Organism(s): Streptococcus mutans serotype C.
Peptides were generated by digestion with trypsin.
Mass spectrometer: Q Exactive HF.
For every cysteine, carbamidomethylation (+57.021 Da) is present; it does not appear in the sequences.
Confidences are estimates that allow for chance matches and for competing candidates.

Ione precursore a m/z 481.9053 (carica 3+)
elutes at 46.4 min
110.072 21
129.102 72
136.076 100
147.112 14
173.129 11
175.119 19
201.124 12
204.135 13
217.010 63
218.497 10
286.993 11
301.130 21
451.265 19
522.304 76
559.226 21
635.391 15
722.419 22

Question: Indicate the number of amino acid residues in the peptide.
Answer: It has 12 residues.

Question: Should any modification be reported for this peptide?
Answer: Nope.

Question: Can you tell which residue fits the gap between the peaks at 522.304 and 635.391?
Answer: The gap is 113.087, which matches leucine or isoleucine (L/I), residue mass 113.084.

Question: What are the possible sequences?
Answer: HYGSNYSIAYLR
Match confidence: 99%
Other possibilities: n/a

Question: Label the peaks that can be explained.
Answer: immonium H at 110.072, immonium Y at 136.076, internal-SI-CO at 173.129, y1 at 175.119, internal-SI at 201.124, b2 at 301.130, y3 at 451.265, y4 at 522.304, b5 at 559.226, y5 at 635.391, y6 at 722.419

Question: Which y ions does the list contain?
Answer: y1, y3, y4, y5 and y6.

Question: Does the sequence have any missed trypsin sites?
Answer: No missed cleavages.

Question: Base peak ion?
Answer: The annotation at m/z 136.076 is immonium Y, which stands for the immonium ion of tyrosine.